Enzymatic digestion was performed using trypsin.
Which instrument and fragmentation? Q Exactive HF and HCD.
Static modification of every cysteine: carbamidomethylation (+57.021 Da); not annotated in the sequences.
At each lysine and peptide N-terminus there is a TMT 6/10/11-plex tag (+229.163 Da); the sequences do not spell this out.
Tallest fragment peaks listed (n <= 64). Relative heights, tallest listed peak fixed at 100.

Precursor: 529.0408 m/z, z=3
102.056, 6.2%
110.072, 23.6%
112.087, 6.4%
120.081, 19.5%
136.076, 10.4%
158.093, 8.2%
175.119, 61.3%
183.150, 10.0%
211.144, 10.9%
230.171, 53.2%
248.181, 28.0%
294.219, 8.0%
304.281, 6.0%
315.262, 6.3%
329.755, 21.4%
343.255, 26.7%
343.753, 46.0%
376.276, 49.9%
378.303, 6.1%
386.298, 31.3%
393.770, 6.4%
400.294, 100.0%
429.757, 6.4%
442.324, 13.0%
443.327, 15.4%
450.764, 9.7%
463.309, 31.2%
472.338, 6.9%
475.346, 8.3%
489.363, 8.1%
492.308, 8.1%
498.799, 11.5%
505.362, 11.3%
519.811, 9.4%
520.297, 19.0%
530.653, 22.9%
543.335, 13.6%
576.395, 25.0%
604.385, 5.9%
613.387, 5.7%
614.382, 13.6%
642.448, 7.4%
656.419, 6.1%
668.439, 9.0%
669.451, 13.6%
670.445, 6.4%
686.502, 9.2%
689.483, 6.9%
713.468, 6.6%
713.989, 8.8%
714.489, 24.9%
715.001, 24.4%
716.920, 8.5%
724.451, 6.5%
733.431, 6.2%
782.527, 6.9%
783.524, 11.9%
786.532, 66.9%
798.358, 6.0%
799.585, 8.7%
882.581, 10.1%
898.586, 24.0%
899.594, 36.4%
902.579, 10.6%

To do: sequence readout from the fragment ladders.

For precursor m/z 529.0408 and charge 3+: neutral mass 1584.101 Da.

y-ion ladder, read starting at the C-terminus, from H2O plus a proton (19.018):
y1 376.276: +357.258 = K(+229.16)
y2 463.309: +87.033 = S
y3 576.395: +113.086 = L/I
y4 689.483: +113.088 = L/I
y5 786.532: +97.049 = P
Between the last y ion and the whole peptide (MH+): 798.58 = an unresolved gap

With a proton (1.007) as the starting point, the b ladder from the N-terminus reads:
b2 686.502: +685.495 = a gap that fits K(+229.16) + V, after taking off the terminal +229.16 (order open)
b3 799.585: +113.083 = L/I

Partial sequence: <685.495>LPLLSK. L is written for L/I.

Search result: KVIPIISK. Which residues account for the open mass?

Gap 685.495 -> [TMT6plex]-K[TMT6plex]V (685.489)
The whole peptide comes to 1584.095 Da, against 1584.101 measured.

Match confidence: secure
Peaks accounted for: 376.276 [y_1], 463.309 [y_2], 576.395 [y_3], 689.483 [y_4], 786.532 [y_5], 393.770 [y_5++], 294.219 [b_1++], 686.502 [b_2], 343.753 [b_2++], 799.585 [b_3], 400.294 [b_3++], 505.362 [b_5++], 882.581 [y_6-NH3], 230.171 [whole tag]